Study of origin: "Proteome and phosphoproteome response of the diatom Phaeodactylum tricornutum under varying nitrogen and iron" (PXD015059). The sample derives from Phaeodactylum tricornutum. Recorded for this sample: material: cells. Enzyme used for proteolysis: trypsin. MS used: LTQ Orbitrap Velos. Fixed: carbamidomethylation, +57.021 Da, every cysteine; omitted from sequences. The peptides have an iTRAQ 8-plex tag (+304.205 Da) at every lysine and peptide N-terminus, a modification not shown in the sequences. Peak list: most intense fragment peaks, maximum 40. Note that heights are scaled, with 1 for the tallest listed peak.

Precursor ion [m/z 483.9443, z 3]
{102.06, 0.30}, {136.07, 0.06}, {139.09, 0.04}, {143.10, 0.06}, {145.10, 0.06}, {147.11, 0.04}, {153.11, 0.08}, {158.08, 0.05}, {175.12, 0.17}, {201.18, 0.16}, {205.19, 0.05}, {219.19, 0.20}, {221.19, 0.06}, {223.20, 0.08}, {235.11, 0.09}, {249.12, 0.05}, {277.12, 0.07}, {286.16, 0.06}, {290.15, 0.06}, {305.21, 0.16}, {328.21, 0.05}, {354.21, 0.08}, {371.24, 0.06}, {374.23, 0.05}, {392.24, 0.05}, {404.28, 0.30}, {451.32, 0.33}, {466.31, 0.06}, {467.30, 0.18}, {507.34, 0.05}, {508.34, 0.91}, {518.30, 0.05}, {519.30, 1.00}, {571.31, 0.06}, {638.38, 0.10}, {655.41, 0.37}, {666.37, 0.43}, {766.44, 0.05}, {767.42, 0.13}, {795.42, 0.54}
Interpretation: VDFEFGK
Posterior probability: 0.99
Other contenders: none found
Monoisotopic mass: 1448.8125 Da
Intensity explained: 71%
Bond coverage: 6 of 6
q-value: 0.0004
Protein match: NADH dehydrogenase [ubiquinone] 1 beta subcomplex subunit 11, mitochondrial (PTTT1_LOCUS29844, A0A8J9SBR9)
Protein's organism: Phaeodactylum tricornutum
Order taken from the database: none
Marked peaks:
519.30  b2
508.34  y2
795.42  b4
666.37  b3
655.41  y3
451.32  y1
102.06  imm E
404.28  b1
305.21  tag ion
767.42  y4-17
638.38  a3
277.12  internal-FE
328.21  y3^2+
249.12  internal-FE-28
766.44  y4-18